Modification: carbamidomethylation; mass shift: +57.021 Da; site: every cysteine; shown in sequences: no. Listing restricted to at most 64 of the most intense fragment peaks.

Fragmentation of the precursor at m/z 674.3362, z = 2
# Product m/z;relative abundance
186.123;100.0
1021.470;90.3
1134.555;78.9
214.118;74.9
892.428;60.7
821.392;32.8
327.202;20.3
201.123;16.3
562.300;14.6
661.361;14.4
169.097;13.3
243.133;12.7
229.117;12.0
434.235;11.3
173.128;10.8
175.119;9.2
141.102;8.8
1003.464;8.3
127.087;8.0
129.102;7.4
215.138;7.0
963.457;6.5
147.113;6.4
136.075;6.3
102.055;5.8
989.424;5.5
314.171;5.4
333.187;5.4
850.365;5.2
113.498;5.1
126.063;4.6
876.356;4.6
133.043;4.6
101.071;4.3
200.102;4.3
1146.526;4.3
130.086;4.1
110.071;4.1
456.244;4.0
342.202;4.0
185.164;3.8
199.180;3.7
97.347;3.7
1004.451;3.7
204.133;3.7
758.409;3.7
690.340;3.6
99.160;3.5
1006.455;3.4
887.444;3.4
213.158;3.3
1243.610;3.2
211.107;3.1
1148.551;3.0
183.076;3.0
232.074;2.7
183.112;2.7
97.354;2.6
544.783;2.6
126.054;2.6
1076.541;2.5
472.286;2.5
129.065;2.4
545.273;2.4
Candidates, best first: {"NVIEACVQTGTR": 0.99}
Modified residues: only the fixed ones | Molecular formula: C54H94N18O20S | Calculated monoisotopic mass: 1346.6612 Da | Matched intensity: 73% | Species: Canis lupus | Stretches of unproven order: N1-V2, V7-Q8, G10-T11
Fragment ions:
a(2) 186.12
y(9) 1021.47
y(10) 1134.56
b(2) 214.12
y(8) 892.43
y(7) 821.39
b(3) 327.20
y(6) 661.36
internal IE 243.13
y(4) 434.24
y(1) 175.12
y(9)-H2O 1003.46
internal IE-CO 215.14
imm(E) 102.06
internal IEA 314.17
y(3) 333.19
imm(C(cam)) 133.04
imm(Q) 101.07
b(4) 456.24
internal VIE 342.20
internal VI-CO 185.16
y(9)-NH3 1004.45
internal VI 213.16
internal AC 232.07

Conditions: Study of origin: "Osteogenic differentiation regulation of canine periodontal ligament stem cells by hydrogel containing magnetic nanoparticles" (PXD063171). The sample under study is from Canis lupus lupus. Experimental condition: material: periodontal ligament stem cells. Protease used: trypsin. For these measurements the instrument was Q Exactive.